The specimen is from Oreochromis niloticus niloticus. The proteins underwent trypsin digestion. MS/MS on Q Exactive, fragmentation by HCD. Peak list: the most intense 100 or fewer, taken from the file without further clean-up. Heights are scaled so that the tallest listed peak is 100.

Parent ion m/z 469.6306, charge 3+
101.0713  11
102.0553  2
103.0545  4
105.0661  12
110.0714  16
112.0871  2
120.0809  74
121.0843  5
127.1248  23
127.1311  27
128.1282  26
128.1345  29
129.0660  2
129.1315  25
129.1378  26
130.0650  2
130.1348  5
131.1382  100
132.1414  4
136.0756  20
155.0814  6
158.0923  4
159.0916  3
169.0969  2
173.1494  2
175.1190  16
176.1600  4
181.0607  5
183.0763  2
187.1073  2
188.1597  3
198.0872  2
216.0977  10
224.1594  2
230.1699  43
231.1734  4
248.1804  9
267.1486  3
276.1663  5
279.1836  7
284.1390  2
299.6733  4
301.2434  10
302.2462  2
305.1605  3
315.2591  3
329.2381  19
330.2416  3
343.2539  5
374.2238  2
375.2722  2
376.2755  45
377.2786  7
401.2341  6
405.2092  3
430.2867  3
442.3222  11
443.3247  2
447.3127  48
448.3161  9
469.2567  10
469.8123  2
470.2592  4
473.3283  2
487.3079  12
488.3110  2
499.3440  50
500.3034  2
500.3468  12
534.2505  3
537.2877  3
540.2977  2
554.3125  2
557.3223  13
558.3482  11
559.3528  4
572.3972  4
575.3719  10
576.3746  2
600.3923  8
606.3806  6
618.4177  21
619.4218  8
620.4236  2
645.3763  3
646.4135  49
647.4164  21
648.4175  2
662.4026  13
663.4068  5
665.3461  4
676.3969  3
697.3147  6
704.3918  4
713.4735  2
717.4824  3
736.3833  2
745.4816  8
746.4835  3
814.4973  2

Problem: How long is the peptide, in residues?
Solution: Residues: 9.

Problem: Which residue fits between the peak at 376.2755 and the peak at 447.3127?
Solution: Gap of 71.0372 observed, consistent with residue mass 71.0371 for alanine (A).

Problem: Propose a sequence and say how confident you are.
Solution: (+229.16)-VLGFVSQAK(+229.16)
Probability correct: 99%

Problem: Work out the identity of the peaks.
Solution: 101.07 -> imm Q, 120.08 -> imm F, 121.08 -> imm F 13C, 127.12 -> reporter ion, 127.13 -> reporter ion, 128.13 -> reporter ion, 128.13 -> reporter ion, 129.13 -> reporter ion, 129.14 -> reporter ion, 130.13 -> reporter ion, 131.14 -> reporter ion, 132.14 -> reporter ion 13C, 169.10 -> int(VS-18), 187.11 -> int(VS), 198.09 -> int(SQ-18), 216.10 -> int(SQ), 224.16 -> y(2)^2, 230.17 -> intact tag, 231.17 -> intact tag 13C, 301.24 -> a(1), 302.25 -> a(1) 13C, 329.24 -> b(1), 330.24 -> b(1) 13C, 376.28 -> y(1), 377.28 -> y(1) 13C, 430.29 -> y(2)-17, 442.32 -> b(2), 443.32 -> b(2) 13C, 447.31 -> y(2), 448.32 -> y(2) 13C, 499.34 -> b(3), 500.35 -> b(3) 13C, 558.35 -> y(3)-17, 559.35 -> y(3)-17 13C, 575.37 -> y(3), 576.37 -> y(3) 13C, 618.42 -> a(4), 619.42 -> a(4) 13C, 620.42 -> a(4) 13C2, 645.38 -> y(4)-17, 646.41 -> b(4), 647.42 -> b(4) 13C, 648.42 -> b(4) 13C2, 662.40 -> y(4), 663.41 -> y(4) 13C, 717.48 -> a(5), 745.48 -> b(5), 746.48 -> b(5) 13C, 814.50 -> b(6)-18

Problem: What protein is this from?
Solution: Aldehyde dehydrogenase 9 family, member A1a, tandem duplicate 2 (ALDH9A1, A0A669CND6), residues 350 to 358.

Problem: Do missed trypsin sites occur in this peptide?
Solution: No missed cleavages.